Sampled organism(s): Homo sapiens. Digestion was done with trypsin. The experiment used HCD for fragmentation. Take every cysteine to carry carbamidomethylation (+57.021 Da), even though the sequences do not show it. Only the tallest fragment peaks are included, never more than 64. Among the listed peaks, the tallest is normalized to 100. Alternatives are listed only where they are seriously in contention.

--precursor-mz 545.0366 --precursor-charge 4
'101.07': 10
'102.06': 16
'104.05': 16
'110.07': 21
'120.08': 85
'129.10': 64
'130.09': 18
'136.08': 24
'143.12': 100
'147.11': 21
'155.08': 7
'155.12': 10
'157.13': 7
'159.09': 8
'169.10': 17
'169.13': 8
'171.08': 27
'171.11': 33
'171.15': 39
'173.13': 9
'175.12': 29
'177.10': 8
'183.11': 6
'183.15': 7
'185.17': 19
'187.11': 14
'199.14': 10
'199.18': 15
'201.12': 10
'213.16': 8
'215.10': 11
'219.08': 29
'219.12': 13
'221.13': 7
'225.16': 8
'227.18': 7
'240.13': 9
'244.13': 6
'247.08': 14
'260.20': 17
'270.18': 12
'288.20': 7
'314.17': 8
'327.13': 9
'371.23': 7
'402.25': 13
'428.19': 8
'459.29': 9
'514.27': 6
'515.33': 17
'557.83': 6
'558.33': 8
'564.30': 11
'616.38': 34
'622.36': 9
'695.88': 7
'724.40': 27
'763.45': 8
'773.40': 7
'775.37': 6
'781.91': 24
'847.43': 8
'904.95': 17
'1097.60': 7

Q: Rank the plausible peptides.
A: GLVVDMDGFEEERKLAQLK (0.99)

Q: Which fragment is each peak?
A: a2 143.12, imm. F 120.08, y1-H2O 129.10, b2 171.11, y12^2 724.40, y13^2 781.91, y1 147.11, y1-NH3 130.09, y15^2 904.95, y2 260.20, imm. M 104.05, imm. E 102.06, b3 270.18, imm. Q 101.07, y4 459.29, y10^2 622.36, int(VVD) 314.17, y9^2 M+1 558.33, y14^2 847.43, y11^2 695.88, y13-NH3^2 773.40, y3-NH3 371.23, y9^2 557.83

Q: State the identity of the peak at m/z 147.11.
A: At m/z 147.11 the ion is y1, which denotes the last residue (K), charge 1+.

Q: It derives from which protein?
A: Alanine--tRNA ligase, cytoplasmic (AARS1, P49588), residues 433 to 451.